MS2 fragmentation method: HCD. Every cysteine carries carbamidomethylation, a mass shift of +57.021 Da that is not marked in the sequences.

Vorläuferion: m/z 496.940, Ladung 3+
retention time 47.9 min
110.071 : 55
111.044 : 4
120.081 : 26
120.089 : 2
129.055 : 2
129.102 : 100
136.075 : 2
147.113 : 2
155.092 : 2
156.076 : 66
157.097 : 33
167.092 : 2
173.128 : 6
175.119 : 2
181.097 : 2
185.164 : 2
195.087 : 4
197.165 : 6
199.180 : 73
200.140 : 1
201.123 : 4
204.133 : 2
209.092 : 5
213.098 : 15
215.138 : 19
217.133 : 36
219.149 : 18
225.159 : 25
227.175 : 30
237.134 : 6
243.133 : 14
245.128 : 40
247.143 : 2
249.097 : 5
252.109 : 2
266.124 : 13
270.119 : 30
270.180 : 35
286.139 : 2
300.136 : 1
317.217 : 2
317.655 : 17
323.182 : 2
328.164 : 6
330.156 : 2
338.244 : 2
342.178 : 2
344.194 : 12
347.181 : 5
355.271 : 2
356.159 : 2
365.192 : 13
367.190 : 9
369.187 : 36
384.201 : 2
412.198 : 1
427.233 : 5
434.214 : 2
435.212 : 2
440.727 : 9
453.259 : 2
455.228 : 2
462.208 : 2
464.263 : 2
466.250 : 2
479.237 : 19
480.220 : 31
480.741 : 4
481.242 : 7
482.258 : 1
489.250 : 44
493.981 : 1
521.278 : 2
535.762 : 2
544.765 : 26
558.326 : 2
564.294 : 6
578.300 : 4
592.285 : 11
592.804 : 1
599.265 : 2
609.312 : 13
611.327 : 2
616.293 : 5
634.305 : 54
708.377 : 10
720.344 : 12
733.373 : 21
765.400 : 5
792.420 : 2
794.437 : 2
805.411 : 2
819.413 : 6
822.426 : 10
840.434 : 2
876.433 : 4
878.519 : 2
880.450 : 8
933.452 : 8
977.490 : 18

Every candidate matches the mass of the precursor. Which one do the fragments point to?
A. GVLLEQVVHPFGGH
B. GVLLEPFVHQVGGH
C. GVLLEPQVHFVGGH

Selected: B, GVLLEPFVHQVGGH.

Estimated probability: 90%
Annotated peaks:
| m/z | ion |
|---|---|
| 110.071 | imm H |
| 120.081 | imm F |
| 129.102 | a2 |
| 156.076 | y1 |
| 157.097 | b2 |
| 195.087 | y2-H2O |
| 199.180 | internal LL-CO |
| 213.098 | y2 |
| 215.138 | internal LE-CO |
| 217.133 | internal PF-CO |
| 219.149 | internal FV-CO |
| 227.175 | internal LL |
| 237.134 | internal VH |
| 243.133 | internal LE |
| 245.128 | internal PF |
| 247.143 | internal FV |
| 252.109 | y3-H2O |
| 266.124 | internal HQ |
| 270.119 | y3 |
| 270.180 | b3 |
| 317.655 | y6 2+ |
| 342.178 | internal QVGG |
| 344.194 | internal PFV |
| 365.192 | internal VHQ |
| 367.190 | y7 2+ |
| 369.187 | y4 |
| 384.201 | internal FVH |
| 440.727 | y8 2+ |
| 464.263 | internal VHQV |
| 480.220 | y5-NH3 |
| 480.741 | y9-NH3 2+ |
| 489.250 | y9 2+ |
| 544.765 | y10-H2O 2+ |
| 609.312 | internal PFVHQ |
| 634.305 | y6 |
| 708.377 | internal PFVHQV |
| 733.373 | y7 |
| 977.490 | y9 |